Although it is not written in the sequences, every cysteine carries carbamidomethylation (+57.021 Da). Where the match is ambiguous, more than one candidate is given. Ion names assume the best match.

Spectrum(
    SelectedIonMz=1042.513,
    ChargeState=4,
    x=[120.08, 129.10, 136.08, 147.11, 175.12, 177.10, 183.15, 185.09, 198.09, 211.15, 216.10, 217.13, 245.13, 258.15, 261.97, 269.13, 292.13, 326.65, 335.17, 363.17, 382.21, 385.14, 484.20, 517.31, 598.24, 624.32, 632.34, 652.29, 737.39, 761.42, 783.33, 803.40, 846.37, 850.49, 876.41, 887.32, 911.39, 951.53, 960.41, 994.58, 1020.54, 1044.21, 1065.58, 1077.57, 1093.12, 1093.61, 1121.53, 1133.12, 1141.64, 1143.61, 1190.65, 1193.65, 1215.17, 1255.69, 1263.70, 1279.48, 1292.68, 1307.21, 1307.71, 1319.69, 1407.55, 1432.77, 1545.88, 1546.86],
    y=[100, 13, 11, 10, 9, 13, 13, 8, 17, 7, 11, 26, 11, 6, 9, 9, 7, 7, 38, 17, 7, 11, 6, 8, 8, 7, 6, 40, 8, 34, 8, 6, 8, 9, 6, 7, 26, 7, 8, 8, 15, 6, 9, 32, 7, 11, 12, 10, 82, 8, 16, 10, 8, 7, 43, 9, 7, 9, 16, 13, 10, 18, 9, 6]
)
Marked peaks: imm(F) at 120.08; y20++ at 1141.64; y22++ at 1263.70; a4 at 335.17; y20+++ at 761.42; y9 at 1077.57; FP-CO internal at 217.13; y12 at 1432.77; b4 at 363.17; b3-H2O at 198.09; y23++ 13C at 1307.71; y10 at 1190.65; y8 at 1020.54; y11 at 1319.69; y1-H2O at 129.10; b3 at 216.10; FP internal at 245.13; imm(Y) at 136.08; y1 at 147.11; y20-NH3++ at 1133.12; b14 at 1407.55; PGN internal at 269.13; y13 at 1545.88; y23++ at 1307.21; b10 at 960.41; y4 at 517.31; b9 at 846.37; y21++ at 1215.17; SP internal at 185.09; PGNINQ internal at 624.32; SGF internal at 292.13; PGNI internal at 382.21; y19++ at 1093.12; y2-NH3 at 258.15; y5 at 632.34
Putative peptide: ASGFPDGDVNCETGFSPFPGNINQLILELGPYKDELQK (probable)
Mods: only the fixed ones
Matched intensity: 69%
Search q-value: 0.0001
Precursor neutral mass: 4166.023 Da

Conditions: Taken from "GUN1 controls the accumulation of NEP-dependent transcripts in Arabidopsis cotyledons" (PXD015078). Species: Arabidopsis thaliana. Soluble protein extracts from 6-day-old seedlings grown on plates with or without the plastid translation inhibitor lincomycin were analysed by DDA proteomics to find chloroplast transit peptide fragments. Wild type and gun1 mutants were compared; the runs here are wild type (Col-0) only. Conditions of this sample: strain: Col-0; genotype: wild type; material: seedlings (cotyledons); treatment: none (no lincomycin); time: 6 days after sowing; extract: soluble protein fraction. Protein cleavage by trypsin. Spectra from Q Exactive.